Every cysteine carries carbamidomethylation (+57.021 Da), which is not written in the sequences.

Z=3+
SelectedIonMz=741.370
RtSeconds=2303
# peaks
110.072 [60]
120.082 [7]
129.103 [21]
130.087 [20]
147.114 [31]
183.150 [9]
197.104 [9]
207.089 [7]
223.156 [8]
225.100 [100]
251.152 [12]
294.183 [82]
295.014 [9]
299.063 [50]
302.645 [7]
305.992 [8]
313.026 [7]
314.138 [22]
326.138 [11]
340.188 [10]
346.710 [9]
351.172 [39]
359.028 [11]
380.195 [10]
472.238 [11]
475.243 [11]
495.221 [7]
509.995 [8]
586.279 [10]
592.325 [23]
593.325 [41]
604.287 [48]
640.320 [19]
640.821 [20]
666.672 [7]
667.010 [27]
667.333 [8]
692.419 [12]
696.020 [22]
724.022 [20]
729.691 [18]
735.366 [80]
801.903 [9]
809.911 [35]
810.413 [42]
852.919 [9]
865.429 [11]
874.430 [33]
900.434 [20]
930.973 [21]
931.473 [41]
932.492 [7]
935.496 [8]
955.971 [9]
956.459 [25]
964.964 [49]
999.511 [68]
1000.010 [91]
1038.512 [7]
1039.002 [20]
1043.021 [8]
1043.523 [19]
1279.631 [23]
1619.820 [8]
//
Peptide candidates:
- HSHLEPLESQEQDRIEFK (0.99)
Modified residues: none
Formula: C96H148N28O33
Explained intensity: 76%
From protein: Transcription factor ETV7 (ETV7, Q9Y603)
Position in protein: 316-333
Peak labels:
225.10 → b(2)
1000.01 → y(16) 2+ 13C
294.18 → y(2)
735.37 → precursor-H2O 3+
999.51 → y(16) 2+
110.07 → imm. H
964.96 → b(16) 2+
604.29 → b(5)
810.41 → y(13) 2+ 13C
931.47 → y(15) 2+ 13C
351.17 → b(6) 2+
809.91 → y(13) 2+
874.43 → y(14) 2+
147.11 → y(1)
956.46 → b(16)-NH3 2+
1279.63 → y(10)
129.10 → y(1)-H2O
930.97 → y(15) 2+
130.09 → y(1)-NH3
900.43 → b(15) 2+
640.82 → y(10) 2+ 13C
1043.52 → y(17) 2+ 13C
640.32 → y(10) 2+
251.15 → internal HL
692.42 → y(5)
865.43 → y(14)-H2O 2+
475.24 → b(4)
472.24 → b(8) 2+
380.20 → internal HLE
586.28 → b(5)-H2O
340.19 → internal LEP
197.10 → a(2)
346.71 → y(5) 2+
223.16 → internal HL-CO
1043.02 → y(17) 2+
935.50 → y(7)
666.67 → y(16) 3+
120.08 → imm. F
302.65 → b(5) 2+
207.09 → b(2)-H2O

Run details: Sample origin: Homo sapiens. Cleavage enzyme: trypsin. For these spectra the fragmentation method was HCD.